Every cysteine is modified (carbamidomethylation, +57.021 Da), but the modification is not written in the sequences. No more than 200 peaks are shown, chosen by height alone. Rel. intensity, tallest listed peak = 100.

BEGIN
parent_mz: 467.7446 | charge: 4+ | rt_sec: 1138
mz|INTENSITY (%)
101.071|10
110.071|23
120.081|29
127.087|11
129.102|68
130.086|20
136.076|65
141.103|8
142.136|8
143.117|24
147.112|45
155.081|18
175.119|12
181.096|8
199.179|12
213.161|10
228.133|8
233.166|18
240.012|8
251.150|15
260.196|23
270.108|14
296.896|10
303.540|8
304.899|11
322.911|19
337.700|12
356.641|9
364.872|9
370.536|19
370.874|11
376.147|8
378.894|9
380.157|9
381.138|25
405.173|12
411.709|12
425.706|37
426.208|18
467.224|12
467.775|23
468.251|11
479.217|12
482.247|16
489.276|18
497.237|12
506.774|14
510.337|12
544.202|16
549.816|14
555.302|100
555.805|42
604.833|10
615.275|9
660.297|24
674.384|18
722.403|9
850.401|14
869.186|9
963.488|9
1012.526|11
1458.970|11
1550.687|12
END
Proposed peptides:
1. VQGPDYVPGSKDDLHIK: 0.99
PTMs: none; Calculated mass: 1866.9476 Da; Error: +0.9 ppm; Cleavages seen: 8 of 16; Protein match: Elongation factor 2 (H312_02739, A0A059EXU3); Stretches of unproven order: V1-Q2, G3-D5, G9-D13, L14-H15
Peaks accounted for: 147.112 (y1), 260.196 (y2), 510.337 (y4), 1012.526 (y9), 506.774 (y9²⁺), 555.302 (y10²⁺), 370.536 (y10³⁺), 604.833 (y11²⁺), 228.133 (b2), 497.237 (b5), 660.297 (b6), 129.102 (y1-H2O), 130.086 (y1-NH3), 479.217 (b5-H2O), 270.108 (internal GPD), 376.147 (internal PDY), 101.071 (Q immonium), 110.071 (H immonium), 136.076 (Y immonium), 370.874 (y10³⁺ isotope), 555.805 (y10²⁺ isotope)

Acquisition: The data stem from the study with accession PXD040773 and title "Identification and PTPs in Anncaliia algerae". The sample derives from Anncaliia algerae. Spores germinated 2 h at 20 °C; polar tubes sonicated and purified by centrifugation; proteins extracted (total SDS/DTT, SDS, or sequential SDS then DTT), trypsin digested; nano-LC C18, Q Exactive HF-X, data-dependent acquisition, Mascot search. Experimental condition: material: purified polar tubes from germinated spores; extract: total extract: 2.5% SDS with 100 mM DTT. Proteolysis: trypsin. Precursors were fragmented using HCD.